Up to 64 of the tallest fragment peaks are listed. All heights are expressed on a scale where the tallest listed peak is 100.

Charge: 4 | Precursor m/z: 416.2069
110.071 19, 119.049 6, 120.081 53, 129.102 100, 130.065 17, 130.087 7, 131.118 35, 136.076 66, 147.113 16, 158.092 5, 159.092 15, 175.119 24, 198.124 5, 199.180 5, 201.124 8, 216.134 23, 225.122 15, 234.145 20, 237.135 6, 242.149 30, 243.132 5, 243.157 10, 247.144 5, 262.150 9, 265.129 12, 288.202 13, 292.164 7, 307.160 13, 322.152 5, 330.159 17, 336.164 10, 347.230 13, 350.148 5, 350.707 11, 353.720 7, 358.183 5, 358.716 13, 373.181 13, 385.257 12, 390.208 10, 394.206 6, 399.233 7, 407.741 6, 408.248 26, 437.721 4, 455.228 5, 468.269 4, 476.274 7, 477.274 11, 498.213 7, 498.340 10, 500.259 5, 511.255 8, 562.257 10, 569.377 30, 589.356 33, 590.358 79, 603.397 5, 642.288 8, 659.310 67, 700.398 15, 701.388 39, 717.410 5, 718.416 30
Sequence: YKYWFSKPGDQSR (99%)
Modified residues: none | Elemental formula: C78H108N20O21 | Monoisotopic mass: 1660.7998 Da | Precursor error: -0.8 ppm | Intensity explained: 30% | Bonds covered: 10 of 12 | Observed mass: 1660.798 Da | Residues whose order the peaks leave open: Y1-K2, G9-D10
Peak assignments: 175.12 y1; 262.15 y2; 390.21 y3; 562.26 y5; 659.31 y6; 330.16 y6^2+; 394.21 y7^2+; 437.72 y8^2+; 511.26 y9^2+; 292.16 b2; 455.23 b3; 158.09 y1-NH3; 373.18 y3-NH3; 642.29 y6-NH3; 120.08 imm. F; 136.08 imm. Y; 159.09 imm. W

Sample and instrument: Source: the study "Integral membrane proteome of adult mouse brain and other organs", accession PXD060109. In terms of species, the sample is from Mus musculus. Recorded for this sample: genotype: wild type; material: lung; extract: integral membrane fraction (carbonate-extracted); time: adult. Proteolytic enzyme: trypsin.